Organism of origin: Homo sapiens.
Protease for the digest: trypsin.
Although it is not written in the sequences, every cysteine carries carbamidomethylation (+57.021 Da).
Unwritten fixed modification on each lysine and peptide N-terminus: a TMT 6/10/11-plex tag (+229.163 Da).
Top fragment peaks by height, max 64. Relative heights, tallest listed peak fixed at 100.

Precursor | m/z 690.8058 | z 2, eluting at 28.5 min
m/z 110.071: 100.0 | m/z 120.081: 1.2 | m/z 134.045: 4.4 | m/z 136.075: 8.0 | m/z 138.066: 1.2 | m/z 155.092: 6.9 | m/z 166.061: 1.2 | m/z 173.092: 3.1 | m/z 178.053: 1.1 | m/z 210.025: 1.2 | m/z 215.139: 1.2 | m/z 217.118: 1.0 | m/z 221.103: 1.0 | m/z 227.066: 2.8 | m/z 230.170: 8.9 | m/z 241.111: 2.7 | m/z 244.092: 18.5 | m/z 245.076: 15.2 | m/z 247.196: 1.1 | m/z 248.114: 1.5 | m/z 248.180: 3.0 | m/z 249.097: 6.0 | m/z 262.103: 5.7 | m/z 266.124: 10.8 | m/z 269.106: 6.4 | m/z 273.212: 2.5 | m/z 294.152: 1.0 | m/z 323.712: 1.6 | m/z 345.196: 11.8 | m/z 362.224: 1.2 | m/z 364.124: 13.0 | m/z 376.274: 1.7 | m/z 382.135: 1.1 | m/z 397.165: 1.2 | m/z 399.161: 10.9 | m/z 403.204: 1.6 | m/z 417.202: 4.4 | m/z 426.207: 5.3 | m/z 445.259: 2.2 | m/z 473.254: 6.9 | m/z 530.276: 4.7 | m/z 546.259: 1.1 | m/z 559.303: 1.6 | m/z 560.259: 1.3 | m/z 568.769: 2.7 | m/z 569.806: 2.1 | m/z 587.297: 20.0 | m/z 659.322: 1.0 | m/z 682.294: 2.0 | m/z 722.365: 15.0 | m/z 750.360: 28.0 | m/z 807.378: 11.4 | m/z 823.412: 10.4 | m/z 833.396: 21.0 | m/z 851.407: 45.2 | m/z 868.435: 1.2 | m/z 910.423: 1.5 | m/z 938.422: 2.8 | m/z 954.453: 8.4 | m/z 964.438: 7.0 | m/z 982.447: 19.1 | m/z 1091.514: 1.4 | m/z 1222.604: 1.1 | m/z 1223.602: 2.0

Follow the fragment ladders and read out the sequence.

The precursor, m/z 690.8058 with charge state 2+, has neutral mass 1379.597 Da.

Here is the y series, read from the C-terminus and starting from water plus a proton (19.018):
y1 134.045: +115.027 = D
y2 262.103: +128.058 = Q
y3 399.161: +137.058 = H
Step from the last y ion to MH+: 981.44 = an open gap

From a start of one proton (1.007), the b ions read from the N-terminal end:
b1 345.196: +344.189 = D with the terminal +229.16
b2 473.254: +128.058 = Q
b3 530.276: +57.022 = G
b4 587.297: +57.021 = G
b5 750.360: +163.063 = Y
b6 851.407: +101.047 = T
b7 982.447: +131.040 = M
Beyond the last b ion, up to the whole peptide (MH+, less water): 380.15 = an open gap

The spectrum matches DQGGYTMHQD, whose calculated mass is 1379.598 Da.

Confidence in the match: 99%
Assignments: 110.071 -> immonium H, 134.045 -> y1+, 136.075 -> immonium Y, 230.170 -> intact tag, 241.111 -> int MH-CO, 244.092 -> y2-H2O+, 245.076 -> y2-NH3+, 262.103 -> y2+, 266.124 -> int HQ, 269.106 -> int MH, 345.196 -> b1+, 382.135 -> y3-NH3+, 397.165 -> int MHQ, 399.161 -> y3+, 445.259 -> a2+, 473.254 -> b2+, 530.276 -> b3+, 559.303 -> a4+, 560.259 -> b8++, 587.297 -> b4+, 682.294 -> precursor-NH3++, 722.365 -> a5+, 750.360 -> b5+, 823.412 -> a6+, 833.396 -> b6-H2O+, 851.407 -> b6+, 954.453 -> a7+, 964.438 -> b7-H2O+, 982.447 -> b7+